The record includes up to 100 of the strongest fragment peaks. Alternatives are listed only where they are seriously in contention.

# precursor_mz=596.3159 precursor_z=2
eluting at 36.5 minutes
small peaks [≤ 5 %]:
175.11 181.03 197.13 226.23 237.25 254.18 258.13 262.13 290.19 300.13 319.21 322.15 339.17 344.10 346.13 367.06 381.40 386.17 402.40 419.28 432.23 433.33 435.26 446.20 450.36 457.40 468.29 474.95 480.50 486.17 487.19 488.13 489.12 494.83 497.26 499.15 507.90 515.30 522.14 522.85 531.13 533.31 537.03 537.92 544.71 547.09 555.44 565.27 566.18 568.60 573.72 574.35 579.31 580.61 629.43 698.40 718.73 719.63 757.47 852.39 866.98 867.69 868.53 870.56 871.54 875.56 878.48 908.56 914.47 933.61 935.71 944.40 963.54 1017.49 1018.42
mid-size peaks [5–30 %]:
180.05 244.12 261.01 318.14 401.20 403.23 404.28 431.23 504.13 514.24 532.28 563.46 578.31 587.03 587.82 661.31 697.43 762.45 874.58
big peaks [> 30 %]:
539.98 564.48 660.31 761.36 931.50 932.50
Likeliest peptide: IM(ox)GITPQIM(ox)R
Confidence in the match: 0.99
Precursor error: +1.8 ppm | Share of listed intensity explained: 72% | Backbone bonds with an ion: 8 of 9 | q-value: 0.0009 | Measured neutral mass: 1190.617 Da | Residues whose order the peaks leave open: P6-Q7
Marked peaks:
931.50  y8
761.36  y6
660.31  y5
932.50  y8 13C
539.98  y9 2+
762.45  y6 13C
403.23  a4
431.23  b4
661.31  y5 13C
532.28  b5
318.14  b3
587.03  parent-H2O 2+
514.24  b5-H2O
261.01  b2
244.12  b2-NH3
874.58  y7
435.26  y3
322.15  y2
870.56  b8
432.23  b4 13C
875.56  y7 13C
290.19  a3
381.40  y6 2+
757.47  b7
871.54  b8 13C
533.31  b5 13C
515.30  b5-H2O 13C
1017.49  b9
1018.42  b9 13C

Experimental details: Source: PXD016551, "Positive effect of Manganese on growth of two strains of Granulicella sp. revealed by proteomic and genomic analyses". The sample was obtained from Granulicella sp. Sample details: strain: WH15; genome: CP042596; material: cells (cytosolic protein extract); time: day 4 of growth; medium: PSYL5 medium. Protease: trypsin. The fragmentation method was CID, and the measurements were made on LTQ Orbitrap Velos. Expect fragment mass errors of up to 0.5 m/z.